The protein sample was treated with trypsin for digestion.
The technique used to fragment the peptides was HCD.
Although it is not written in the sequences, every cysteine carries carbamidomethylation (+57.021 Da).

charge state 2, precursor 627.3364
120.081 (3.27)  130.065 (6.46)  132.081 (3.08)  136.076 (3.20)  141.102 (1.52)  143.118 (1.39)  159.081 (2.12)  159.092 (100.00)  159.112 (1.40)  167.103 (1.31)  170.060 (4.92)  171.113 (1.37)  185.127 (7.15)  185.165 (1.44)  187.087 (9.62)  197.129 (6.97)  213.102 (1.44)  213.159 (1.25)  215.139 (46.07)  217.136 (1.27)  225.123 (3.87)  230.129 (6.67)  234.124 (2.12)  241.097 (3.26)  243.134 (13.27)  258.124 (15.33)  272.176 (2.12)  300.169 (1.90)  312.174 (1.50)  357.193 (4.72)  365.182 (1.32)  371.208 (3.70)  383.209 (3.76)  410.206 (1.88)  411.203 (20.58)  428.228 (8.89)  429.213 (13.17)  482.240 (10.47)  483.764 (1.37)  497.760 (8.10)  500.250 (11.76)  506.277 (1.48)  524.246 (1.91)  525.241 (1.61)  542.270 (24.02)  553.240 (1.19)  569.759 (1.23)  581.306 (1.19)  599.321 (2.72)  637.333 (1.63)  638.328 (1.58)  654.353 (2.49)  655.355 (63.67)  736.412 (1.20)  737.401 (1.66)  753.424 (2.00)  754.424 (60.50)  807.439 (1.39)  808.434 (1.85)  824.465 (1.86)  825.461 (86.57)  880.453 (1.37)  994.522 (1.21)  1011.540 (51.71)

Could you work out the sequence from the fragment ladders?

From precursor m/z 627.3364 and charge 2+, the neutral mass comes to 1252.658 Da.

y fragments, read from the C-terminus, starting with one water and one proton (19.018):
y1 185.127: +166.109 = R(+10.01)
y2 371.208: +186.081 = W
y3 428.228: +57.020 = G
y4 542.270: +114.042 = N
y5 655.355: +113.085 = L/I
y6 754.424: +99.069 = V
y7 825.461: +71.037 = A
y8 1011.540: +186.079 = W
Remainder from the last y ion to MH+: 242.13 = a gap, perhaps E + L/I, or K + N

Stepping through the b ions from the N-terminus, beginning from a proton (1.007):
b2 243.134: +242.127 = a gap, perhaps E + L/I, or K + N
b3 429.213: +186.079 = W
b4 500.250: +71.037 = A
b5 599.321: +99.071 = V

These singly charged ions give only part of the sequence: [242.127 Da]WAVLNGWR(+10.01). Any L could be I.

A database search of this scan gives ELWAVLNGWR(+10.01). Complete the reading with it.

EL weighs 242.127, for the gap of 242.127.
Whole peptide: calculated 1252.659 Da, measured 1252.658.

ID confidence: confident, 99%
Interpreted peaks: 143.118 [internal AV-CO], 159.092 [imm(W)], 171.113 [internal AV], 185.127 [y1], 185.165 [internal VL-CO], 213.159 [internal VL], 215.139 [a2], 225.123 [b2-H2O], 230.129 [internal WA-CO], 243.134 [b2], 258.124 [internal WA], 272.176 [internal LW-CO], 300.169 [internal LW], 357.193 [internal WAV], 371.208 [y2], 411.203 [b3-H2O], 428.228 [y3], 429.213 [b3], 482.240 [b4-H2O], 497.760 [y8-NH3^2+], 500.250 [b4], 506.277 [y8^2+], 525.241 [y4-NH3], 542.270 [y4], 581.306 [b5-H2O], 599.321 [b5], 638.328 [y5-NH3], 655.355 [y5], 737.401 [y6-NH3], 754.424 [y6], 808.434 [b7-H2O], 825.461 [y7], 994.522 [y8-NH3], 1011.540 [y8]